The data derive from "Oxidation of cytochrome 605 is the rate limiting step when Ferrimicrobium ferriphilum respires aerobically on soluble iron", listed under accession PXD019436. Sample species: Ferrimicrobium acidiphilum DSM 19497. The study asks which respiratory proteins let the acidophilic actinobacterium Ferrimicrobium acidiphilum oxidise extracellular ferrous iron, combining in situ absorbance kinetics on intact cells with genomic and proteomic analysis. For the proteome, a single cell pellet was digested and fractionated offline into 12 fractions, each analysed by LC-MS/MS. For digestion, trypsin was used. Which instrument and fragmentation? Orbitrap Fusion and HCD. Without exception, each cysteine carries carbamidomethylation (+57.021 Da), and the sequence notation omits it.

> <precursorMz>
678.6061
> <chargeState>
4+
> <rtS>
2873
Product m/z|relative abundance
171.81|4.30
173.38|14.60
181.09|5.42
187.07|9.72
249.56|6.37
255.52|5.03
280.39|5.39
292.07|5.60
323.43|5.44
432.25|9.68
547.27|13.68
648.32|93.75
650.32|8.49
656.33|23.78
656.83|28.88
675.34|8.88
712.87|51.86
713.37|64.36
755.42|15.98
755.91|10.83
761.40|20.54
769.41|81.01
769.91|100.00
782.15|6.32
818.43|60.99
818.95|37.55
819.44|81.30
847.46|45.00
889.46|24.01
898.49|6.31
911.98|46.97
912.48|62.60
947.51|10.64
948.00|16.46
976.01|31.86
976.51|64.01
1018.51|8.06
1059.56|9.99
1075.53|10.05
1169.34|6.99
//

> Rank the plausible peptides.
1. DRQQFLSALHDLLVGEAGITDEVGK (confidence 0.99)

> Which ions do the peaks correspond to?
187.07: int GE
432.25: y4
547.27: y5
648.32: y6
656.33: b11++
656.83: b11++ isotope
712.87: b12++
713.37: b12++ isotope
761.40: y7
769.41: b13++
769.91: b13++ isotope
818.43: y8
818.95: b14++
847.46: b15++
889.46: y9
911.98: b16++
912.48: b16++ isotope
976.01: b18++
976.51: b18++ isotope
1018.51: y10
1059.56: b9
1075.53: y11

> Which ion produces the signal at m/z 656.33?
The ion b11++ accounts for m/z 656.33: the first 11 residues (DRQQFLSALHD), charge 2+.